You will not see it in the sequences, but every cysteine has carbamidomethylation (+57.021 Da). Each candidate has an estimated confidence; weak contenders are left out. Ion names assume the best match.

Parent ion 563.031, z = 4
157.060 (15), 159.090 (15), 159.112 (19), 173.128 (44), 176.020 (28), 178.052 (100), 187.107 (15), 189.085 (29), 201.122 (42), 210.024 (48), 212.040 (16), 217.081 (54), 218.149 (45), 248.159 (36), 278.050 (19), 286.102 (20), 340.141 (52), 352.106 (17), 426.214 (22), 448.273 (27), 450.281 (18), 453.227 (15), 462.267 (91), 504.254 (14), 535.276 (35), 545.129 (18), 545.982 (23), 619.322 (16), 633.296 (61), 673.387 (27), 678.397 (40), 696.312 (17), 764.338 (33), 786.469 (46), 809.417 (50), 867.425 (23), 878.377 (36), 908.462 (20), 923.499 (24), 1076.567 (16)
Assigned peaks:
m/z 159.09: immonium W
m/z 173.13: a2
m/z 201.12: b2
m/z 248.16: y2
m/z 619.32: y5
m/z 867.43: y14++
m/z 1076.57: y9
Rank 1: LSSEVGWNHYDTIKELETK
Estimated confidence: strong, 90%
Competing matches: nothing close
Formula: C100H153N25O34; Intensity explained: 15%; Bonds covered: 5 of 18; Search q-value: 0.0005; Observed mass: 2248.095 Da; Order not fixed by the main ion series: L1-S2, S3-V5, G6-Y10, D11-K14, E15-E17, T18-K19

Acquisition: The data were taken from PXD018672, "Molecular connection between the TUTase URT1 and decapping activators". In terms of species, the sample is from Arabidopsis thaliana. Protein digestion was performed with trypsin.